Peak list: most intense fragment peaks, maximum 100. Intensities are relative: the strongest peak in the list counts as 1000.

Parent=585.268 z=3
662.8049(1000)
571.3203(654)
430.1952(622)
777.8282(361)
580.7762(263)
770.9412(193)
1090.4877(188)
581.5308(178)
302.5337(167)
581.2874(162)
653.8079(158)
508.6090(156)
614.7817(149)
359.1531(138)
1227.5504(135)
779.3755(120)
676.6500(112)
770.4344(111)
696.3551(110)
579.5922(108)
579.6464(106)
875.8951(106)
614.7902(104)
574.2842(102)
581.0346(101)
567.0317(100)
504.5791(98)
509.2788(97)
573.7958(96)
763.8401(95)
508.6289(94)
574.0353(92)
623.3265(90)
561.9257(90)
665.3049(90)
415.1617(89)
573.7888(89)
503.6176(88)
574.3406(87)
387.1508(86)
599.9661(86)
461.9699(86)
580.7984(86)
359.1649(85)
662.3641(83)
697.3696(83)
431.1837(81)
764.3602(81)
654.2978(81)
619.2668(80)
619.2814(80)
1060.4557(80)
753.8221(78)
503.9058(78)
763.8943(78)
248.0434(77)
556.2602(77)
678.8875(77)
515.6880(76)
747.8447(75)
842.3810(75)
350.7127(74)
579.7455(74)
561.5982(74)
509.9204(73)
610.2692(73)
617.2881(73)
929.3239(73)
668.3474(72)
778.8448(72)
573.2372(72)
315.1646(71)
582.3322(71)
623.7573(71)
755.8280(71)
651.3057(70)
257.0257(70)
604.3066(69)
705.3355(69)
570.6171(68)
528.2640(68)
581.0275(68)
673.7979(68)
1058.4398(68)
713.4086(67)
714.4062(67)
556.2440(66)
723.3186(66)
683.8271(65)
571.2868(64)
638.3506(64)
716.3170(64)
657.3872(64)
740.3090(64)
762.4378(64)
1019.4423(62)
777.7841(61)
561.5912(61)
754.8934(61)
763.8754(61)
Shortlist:
- AKDDPHAC(cam)YSTVFDK (very strong, 99%)
Explained intensity: 31%; Cleavages seen: 10 of 14; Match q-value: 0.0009; Source protein: Albumin (ALB, P02769); Cleavage: one end was not made by the enzyme
Labelled peaks: 696.3551: y6+, 1019.4423: y8+, 1090.4877: y9+, 1227.5504: y10+, 662.8049: y11++, 777.8282: y13++, 561.5912: y14+++, 315.1646: b3+, 430.1952: b4+, 1058.4398: b9+, 573.2372: b10++, 623.7573: b11++, 842.3810: y7-NH3+, 653.8079: y11-H2O++, 654.2978: y11-NH3++, 359.1649: b7-H2O++, 579.5922: prec-NH3+++, 359.1531: internal-KDD, 561.9257: y14+++ isotope

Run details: The origin of the sample is Candidatus Lokiarchaeum ossiferum. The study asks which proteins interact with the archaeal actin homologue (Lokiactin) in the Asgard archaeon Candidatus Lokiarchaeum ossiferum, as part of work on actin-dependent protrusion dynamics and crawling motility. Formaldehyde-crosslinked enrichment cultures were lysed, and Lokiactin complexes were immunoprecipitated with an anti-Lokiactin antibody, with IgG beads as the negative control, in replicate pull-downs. Mild formaldehyde crosslinking, detergent lysis, anti-Lokiactin or IgG magnetic-bead IP; on-bead LysC/trypsin digestion, C18 StageTips; nanoLC (Aurora C18, 60 min gradient) on timsTOF HT in DDA-PASEF mode; FragPipe label-free quantification. Protein cleavage by trypsin. The instrument used was timsTOF HT.